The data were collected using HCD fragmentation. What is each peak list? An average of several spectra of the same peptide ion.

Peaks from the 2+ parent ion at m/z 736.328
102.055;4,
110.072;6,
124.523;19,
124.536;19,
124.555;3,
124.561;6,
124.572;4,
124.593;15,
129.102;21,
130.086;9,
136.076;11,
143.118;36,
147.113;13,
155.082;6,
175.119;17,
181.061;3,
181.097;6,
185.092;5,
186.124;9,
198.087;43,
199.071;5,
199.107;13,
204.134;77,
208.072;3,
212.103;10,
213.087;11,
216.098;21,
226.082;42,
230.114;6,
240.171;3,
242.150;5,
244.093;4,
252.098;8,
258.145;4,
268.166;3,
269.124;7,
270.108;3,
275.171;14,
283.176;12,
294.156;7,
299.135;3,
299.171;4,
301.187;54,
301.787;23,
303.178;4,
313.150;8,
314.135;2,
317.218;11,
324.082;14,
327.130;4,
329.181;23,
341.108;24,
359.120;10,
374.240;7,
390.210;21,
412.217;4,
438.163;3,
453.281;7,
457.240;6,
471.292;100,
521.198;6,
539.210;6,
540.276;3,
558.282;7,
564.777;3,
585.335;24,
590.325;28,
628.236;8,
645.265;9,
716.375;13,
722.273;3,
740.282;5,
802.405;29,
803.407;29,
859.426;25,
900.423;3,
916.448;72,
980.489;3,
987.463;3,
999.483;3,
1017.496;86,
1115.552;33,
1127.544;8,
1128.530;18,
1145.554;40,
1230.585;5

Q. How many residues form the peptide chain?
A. 14 residues long.

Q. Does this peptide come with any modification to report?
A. Yes. To report: cyclisation to pyroglutamate on E1 and oxidation on M8.

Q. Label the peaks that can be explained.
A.
m/z 147.113: y1 +K
m/z 204.134: y2 +G
m/z 317.218: y3 +I
m/z 374.240: y4 +G
m/z 471.292: y5 +P
m/z 585.335: y6 +N
m/z 226.082: b2 +E(pyro)N
m/z 341.108: b3 +D
m/z 438.163: b4 +P
m/z 539.210: b5 +T
m/z 740.282: b7 +NS
m/z 129.102: y1-18
m/z 130.086: y1-17
m/z 186.124: y2-18
m/z 208.072: b2-18
m/z 324.082: b3-17
m/z 521.198: b5-18
m/z 722.273: b7-18
m/z 198.087: a2
m/z 155.082: int(PG)
m/z 181.097: int(PT-18)
m/z 185.092: int(DP-28)
m/z 199.107: int(PT)
m/z 212.103: int(NP)
m/z 213.087: int(DP)
m/z 216.098: int(TN)
m/z 268.166: int(PGI)
m/z 269.124: int(NPG)
m/z 313.150: int(PTN)
m/z 314.135: int(DPT)
m/z 327.130: int(NDP)

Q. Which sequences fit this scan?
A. E(pyro)NDPTNSM(ox)NPGIGK
ID confidence: firm, 99%

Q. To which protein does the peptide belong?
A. Quinone-dependent D-lactate dehydrogenase (dld, P06149), residues 547 to 560.

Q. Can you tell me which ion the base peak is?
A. The peak at m/z 471.292 belongs to y5, i.e. the last 5 residues (PGIGK), charge 1+.